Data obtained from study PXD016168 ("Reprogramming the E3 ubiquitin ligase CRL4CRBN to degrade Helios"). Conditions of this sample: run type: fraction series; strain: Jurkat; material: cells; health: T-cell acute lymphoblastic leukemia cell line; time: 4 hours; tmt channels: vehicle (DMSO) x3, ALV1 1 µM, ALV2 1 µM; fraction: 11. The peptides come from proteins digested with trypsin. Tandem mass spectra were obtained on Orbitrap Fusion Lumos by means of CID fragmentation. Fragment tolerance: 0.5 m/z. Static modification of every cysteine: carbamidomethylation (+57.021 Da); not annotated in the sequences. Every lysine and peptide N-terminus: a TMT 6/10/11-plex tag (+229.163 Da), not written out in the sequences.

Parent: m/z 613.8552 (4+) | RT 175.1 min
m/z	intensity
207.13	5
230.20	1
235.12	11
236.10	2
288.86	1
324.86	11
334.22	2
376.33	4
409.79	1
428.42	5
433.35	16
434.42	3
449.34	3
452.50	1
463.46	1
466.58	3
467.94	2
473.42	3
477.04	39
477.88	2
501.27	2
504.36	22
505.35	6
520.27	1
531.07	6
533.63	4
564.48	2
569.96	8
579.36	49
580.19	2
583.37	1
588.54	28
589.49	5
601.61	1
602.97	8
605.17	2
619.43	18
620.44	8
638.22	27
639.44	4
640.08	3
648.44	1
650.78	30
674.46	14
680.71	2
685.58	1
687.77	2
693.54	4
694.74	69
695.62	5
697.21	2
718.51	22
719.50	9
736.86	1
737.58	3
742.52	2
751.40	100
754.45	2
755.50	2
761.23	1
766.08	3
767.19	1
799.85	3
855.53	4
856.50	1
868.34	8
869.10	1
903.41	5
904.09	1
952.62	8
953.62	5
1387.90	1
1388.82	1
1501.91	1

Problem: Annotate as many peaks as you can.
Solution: [(376.33, "y1"), (433.35, "y2"), (504.36, "y3"), (619.43, "y4"), (718.51, "y5"), (855.53, "y6"), (428.42, "y6++"), (952.62, "y7"), (477.04, "y7++"), (697.21, "y11++"), (648.44, "b3"), (324.86, "b3++"), (466.58, "b6++"), (531.07, "b7++"), (588.54, "b8++"), (638.22, "b9++"), (694.74, "b10++"), (751.40, "b11++"), (868.34, "b13++"), (579.36, "b13+++"), (650.78, "b15+++"), (674.46, "b16+++"), (434.42, "y2 isotope"), (719.50, "y5 isotope"), (856.50, "y6 isotope"), (953.62, "y7 isotope")]

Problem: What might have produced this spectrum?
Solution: RFDLGLEDVLIPHVDAGK [high]

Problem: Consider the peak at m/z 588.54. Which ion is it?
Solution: At m/z 588.54 the ion is b8++, which denotes the first 8 residues (RFDLGLED), charge 2+.